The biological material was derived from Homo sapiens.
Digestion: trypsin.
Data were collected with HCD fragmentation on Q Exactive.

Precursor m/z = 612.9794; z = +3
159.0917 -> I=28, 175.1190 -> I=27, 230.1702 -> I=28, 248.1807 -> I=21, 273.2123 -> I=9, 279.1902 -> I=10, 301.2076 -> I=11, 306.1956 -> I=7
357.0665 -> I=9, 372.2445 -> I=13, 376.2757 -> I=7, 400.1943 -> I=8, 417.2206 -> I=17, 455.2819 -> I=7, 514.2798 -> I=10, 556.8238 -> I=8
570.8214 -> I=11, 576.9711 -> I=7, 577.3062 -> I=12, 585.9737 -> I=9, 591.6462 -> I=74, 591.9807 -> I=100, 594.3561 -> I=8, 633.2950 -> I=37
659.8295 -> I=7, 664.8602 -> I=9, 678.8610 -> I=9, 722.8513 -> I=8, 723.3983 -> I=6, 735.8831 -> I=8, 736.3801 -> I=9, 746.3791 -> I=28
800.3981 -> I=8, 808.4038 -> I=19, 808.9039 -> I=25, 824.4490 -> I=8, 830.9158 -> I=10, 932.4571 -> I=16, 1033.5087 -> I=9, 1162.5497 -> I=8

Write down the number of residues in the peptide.
The peptide has 13 residues.

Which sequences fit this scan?
(+229.16)-AAM(+15.99)RETWLSENQR [0.99]

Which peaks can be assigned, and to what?
* 159.0917 = imm W
* 175.1190 = y1
* 230.1702 = intact tag
* 273.2123 = a1
* 301.2076 = b1
* 372.2445 = b2
* 400.1943 = y3-NH3
* 417.2206 = y3
* 455.2819 = b3-CH4SO
* 591.6462 = parent-CH4SO+++
* 591.9807 = parent-CH4SO+++ isotope
* 633.2950 = y5
* 659.8295 = y10++
* 746.3791 = y6
* 932.4571 = y7
* 1033.5087 = y8
* 1162.5497 = y9

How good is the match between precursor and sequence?
The m/z should be 612.9790 in theory, so the error is +0.7 ppm.

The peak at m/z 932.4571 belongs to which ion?
The m/z 932.4571 peak is y7, meaning the last 7 residues (WLSENQR), charge 1+.